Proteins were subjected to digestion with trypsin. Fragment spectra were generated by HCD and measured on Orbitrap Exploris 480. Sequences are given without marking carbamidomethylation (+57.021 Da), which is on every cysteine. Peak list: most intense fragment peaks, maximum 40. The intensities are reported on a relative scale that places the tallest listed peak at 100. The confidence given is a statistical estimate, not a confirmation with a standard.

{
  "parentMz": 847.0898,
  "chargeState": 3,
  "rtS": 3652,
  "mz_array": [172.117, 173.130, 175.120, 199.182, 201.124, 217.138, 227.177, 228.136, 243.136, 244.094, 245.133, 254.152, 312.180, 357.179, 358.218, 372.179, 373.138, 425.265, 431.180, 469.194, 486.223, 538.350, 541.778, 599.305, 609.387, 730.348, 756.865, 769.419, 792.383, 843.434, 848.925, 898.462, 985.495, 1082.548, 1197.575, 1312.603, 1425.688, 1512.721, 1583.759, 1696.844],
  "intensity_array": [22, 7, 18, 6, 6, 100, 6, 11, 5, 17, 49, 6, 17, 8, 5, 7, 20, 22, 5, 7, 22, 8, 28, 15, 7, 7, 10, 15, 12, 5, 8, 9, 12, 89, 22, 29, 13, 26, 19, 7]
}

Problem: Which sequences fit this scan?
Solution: MIINEELLASLDDPSECAILHR, 0.99

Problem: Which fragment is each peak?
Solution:
173.130,internal SL-CO
175.120,y1
199.182,internal II-CO
201.124,internal SL
217.138,a2
227.177,internal II
228.136,internal IN
243.136,internal EL
244.094,internal NE
245.133,b2
312.180,y2
357.179,internal INE
358.218,b3
372.179,internal EEL
373.138,internal NEE
425.265,y3
431.180,internal SLDD
486.223,internal INEE
538.350,y4
541.778,y9 2+
609.387,y5
730.348,b6
756.865,y13 2+
769.419,y6
792.383,y14 2+
843.434,b7
848.925,y15 2+
898.462,y7
985.495,y8
1082.548,y9
1197.575,y10
1312.603,y11
1425.688,y12
1512.721,y13
1583.759,y14
1696.844,y15